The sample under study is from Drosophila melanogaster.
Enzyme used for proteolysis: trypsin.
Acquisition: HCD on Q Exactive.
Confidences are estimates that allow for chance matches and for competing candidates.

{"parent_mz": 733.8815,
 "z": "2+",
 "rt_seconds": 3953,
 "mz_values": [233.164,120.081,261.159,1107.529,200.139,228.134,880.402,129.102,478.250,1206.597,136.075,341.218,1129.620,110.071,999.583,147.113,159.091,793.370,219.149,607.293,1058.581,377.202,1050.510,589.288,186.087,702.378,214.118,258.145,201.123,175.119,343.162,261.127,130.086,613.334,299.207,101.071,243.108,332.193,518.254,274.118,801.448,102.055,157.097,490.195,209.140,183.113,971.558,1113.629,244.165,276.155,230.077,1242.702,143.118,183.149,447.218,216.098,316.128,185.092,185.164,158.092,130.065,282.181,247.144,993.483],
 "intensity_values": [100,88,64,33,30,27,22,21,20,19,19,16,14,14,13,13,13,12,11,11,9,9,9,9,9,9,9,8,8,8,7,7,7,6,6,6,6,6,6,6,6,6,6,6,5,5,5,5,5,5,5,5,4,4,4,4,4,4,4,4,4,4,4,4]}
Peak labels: 147.113 y1, 276.155 y2, 377.202 y3, 478.250 y4, 607.293 y5, 793.370 y6, 880.402 y7, 993.483 y8, 1050.510 y9, 1107.529 y10, 1206.597 y11, 261.159 b2, 129.102 y1-H2O, 130.086 y1-NH3, 258.145 y2-H2O, 233.164 a2, 157.097 int VG, 183.113 int LS-H2O, 201.123 int LS, 214.118 int VGG, 219.149 int FV-CO, 228.134 int GGL, 247.144 int FV, 274.118 int SW, 316.128 int WE, 102.055 imm. E, 120.081 imm. F, 159.091 imm. W
Leading candidate: LFVGGLSWETTEK
Match confidence: confident
Molecular formula: C68H103N15O21; Calculated mass: 1465.7453 Da; Error: +2.1 ppm; Share of listed intensity explained: 66%; Order not fixed by the main ion series: L1-F2